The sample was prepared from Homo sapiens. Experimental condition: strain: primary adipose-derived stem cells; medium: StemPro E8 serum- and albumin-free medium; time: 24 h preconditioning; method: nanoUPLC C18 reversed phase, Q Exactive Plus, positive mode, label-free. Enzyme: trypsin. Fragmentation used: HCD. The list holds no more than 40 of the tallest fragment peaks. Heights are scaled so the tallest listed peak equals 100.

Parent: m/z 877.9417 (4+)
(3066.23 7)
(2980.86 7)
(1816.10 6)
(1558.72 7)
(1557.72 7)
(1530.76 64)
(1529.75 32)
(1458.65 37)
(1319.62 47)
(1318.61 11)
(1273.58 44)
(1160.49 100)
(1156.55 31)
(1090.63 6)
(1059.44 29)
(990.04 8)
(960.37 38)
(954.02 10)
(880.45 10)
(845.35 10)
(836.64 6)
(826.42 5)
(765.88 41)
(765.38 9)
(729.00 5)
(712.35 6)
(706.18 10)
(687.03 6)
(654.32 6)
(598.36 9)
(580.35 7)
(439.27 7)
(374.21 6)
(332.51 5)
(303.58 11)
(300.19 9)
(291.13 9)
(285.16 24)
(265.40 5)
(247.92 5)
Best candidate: (+43.01)-EQARIKTFRQQHGKTVVGQITVDMMYGGMR
Confidence: 0.90
Elemental formula: C149H246N48O44S3
Error: -7.8 ppm
Intensity explained: 43%
Bonds covered: 7 of 29
Protein: Citrate synthase, mitochondrial (CS, O75390)
Species: Homo sapiens
Precursor neutral mass: 3507.738 Da
Order not shown by the fragments: E1-V16, G18-Q19, M24-R30
Ions assigned: 1160.49: y10; 1273.58: y11; 960.37: y8; 1458.65: y13; 1059.44: y9; 285.16: internal-VGQ; 845.35: y7; 300.19: internal-TVV; 1558.72: y14 13C; 1557.72: y14